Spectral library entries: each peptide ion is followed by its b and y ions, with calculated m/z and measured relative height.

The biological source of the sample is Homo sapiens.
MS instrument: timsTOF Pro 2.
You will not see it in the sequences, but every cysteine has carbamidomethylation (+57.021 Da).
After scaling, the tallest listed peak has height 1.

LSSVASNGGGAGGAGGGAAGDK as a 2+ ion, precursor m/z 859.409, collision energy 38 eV
319.16 [1.000] "y3"
387.22 [0.522] "b4"
458.26 [0.620] "b5"
575.28 [0.717] "y7"
632.30 [0.576] "y8"
703.34 [0.457] "y9"
760.36 [0.848] "y10"
817.38 [0.522] "y11"
888.42 [0.326] "y12"
945.44 [0.674] "y13"
958.46 [0.293] "b12"
1002.46 [0.848] "y14"
1059.48 [0.413] "y15"
1173.52 [0.446] "y16"
1257.58 [0.239] "b17"
1260.56 [0.098] "y17"
1331.59 [0.478] "y18"

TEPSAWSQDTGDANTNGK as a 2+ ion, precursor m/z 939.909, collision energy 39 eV
419.22 [0.811] "y4"
486.22 [0.703] "b5"
533.27 [0.689] "y5"
604.30 [0.446] "y6"
672.30 [0.784] "b6"
759.33 [0.729] "b7"
776.35 [1.000] "y8"
877.40 [0.257] "y9"
887.39 [0.324] "b8"
992.43 [0.446] "y10"
1002.42 [0.311] "b9"
1103.46 [0.838] "b10"
1120.49 [0.595] "y11"
1207.52 [0.324] "y12"
1346.55 [0.554] "b13"
1393.60 [0.838] "y13"

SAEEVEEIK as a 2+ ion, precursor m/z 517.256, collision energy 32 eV
260.20 [0.412] "y2"
288.12 [0.289] "b3"
518.28 [1.000] "y4"
617.35 [0.594] "y5"
746.39 [0.257] "y6"
875.44 [0.257] "y7"
887.40 [0.315] "b8"

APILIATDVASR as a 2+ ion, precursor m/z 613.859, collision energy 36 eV
262.15 [0.032] "y2"
282.18 [0.233] "b3"
333.19 [0.032] "y3"
395.27 [0.326] "b4"
432.26 [0.350] "y4"
508.35 [0.058] "b5"
547.28 [0.117] "y5"
579.39 [0.048] "b6"
648.33 [0.272] "y6"
680.43 [0.015] "b7"
719.37 [1.000] "y7"
795.46 [0.040] "b8"
832.45 [0.846] "y8"
894.53 [0.016] "b9"
945.54 [0.398] "y9"
965.57 [0.008] "b10"
1058.62 [0.188] "y10"
1155.67 [0.020] "y11"

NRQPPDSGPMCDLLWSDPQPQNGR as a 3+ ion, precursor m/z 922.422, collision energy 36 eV
271.15 [0.461] "b2"
346.18 [1.000] "y3"
398.71 [0.617] "y7(2+)"
399.21 [0.513] "b3"
474.24 [0.435] "y4"
496.26 [0.266] "b4"
571.29 [0.831] "y5"
592.78 [0.584] "y10(2+)"
593.32 [0.156] "b5"
620.76 [0.428] "b11(2+)"
678.28 [0.468] "b12(2+)"
708.34 [0.331] "b6"
734.82 [0.318] "b13(2+)"
791.36 [0.493] "b14(2+)"
795.37 [0.240] "b7"
796.41 [0.331] "y7"
843.39 [0.539] "y14(2+)"
852.40 [0.351] "b8"
884.40 [0.480] "b15(2+)"
911.43 [0.377] "y8"
927.92 [0.305] "b16(2+)"
949.45 [0.201] "b9"
985.43 [0.591] "b17(2+)"
985.95 [0.513] "y17(2+)"
998.47 [0.980] "y9"
1080.49 [0.480] "b10"
1097.99 [0.506] "b19(2+)"
1146.51 [0.227] "b20(2+)"
1184.03 [0.721] "y21(2+)"
1184.54 [0.357] "y10"
1248.06 [0.409] "y22(2+)"
1468.63 [0.370] "b13"
1581.71 [0.227] "b14"

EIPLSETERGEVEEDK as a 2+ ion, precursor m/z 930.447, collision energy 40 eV
262.14 [1.000] "y2"
391.18 [0.236] "y3"
520.22 [0.742] "y4"
805.36 [0.270] "y7"
1241.60 [0.202] "b11"
1469.71 [0.348] "b13"

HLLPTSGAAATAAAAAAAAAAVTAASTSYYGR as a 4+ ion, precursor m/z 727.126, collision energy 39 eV
251.15 [0.618] "b2"
364.23 [0.598] "b3"
389.22 [0.490] "b8(2+)"
424.73 [0.931] "b9(2+)"
460.25 [0.735] "b10(2+)"
510.78 [1.000] "b11(2+)"
546.30 [0.676] "b12(2+)"
558.27 [0.294] "y4"
645.30 [0.765] "y5"
652.85 [0.569] "b15(2+)"
688.37 [0.559] "b16(2+)"
706.39 [0.716] "b7"
723.89 [0.657] "b17(2+)"
746.35 [0.225] "y6"
777.43 [0.382] "b8"
794.93 [0.794] "b19(2+)"
833.38 [0.824] "y7"
848.46 [0.274] "b9"
904.42 [0.265] "y8"
919.50 [0.657] "b10"
975.45 [0.363] "y9"
1076.50 [0.490] "y10"
1162.62 [0.529] "b13"
1175.57 [0.225] "y11"
1246.61 [0.569] "y12"

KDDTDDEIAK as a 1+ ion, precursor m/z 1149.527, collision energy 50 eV
575.30 [0.908] "y5"
690.26 [0.290] "b6"
791.38 [0.382] "y7"
819.30 [1.000] "b7"
906.41 [0.908] "y8"
932.38 [0.118] "b8"
1021.43 [0.276] "y9"

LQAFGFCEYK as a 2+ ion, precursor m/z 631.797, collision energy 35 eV
242.15 [0.337] "b2"
310.18 [0.363] "y2"
313.19 [0.347] "b3"
599.25 [1.000] "y4"
746.32 [0.311] "y5"
803.34 [0.337] "y6"
950.41 [0.316] "y7"
1021.44 [0.658] "y8"
1149.50 [0.337] "y9"

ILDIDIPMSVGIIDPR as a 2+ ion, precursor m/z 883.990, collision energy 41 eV
272.17 [0.552] "y2"
342.20 [0.381] "b3"
387.20 [0.103] "y3"
455.29 [0.464] "b4"
570.31 [0.428] "b5"
613.37 [0.237] "y5"
670.39 [0.495] "y6"
683.40 [0.304] "b6"
769.46 [0.191] "y7"
780.45 [0.330] "b7"
856.49 [0.062] "y8"
987.53 [0.376] "y9"
1084.58 [1.000] "y10"
1097.59 [0.283] "b10"
1197.67 [0.263] "y11"
1312.69 [0.278] "y12"
1425.78 [0.046] "y13"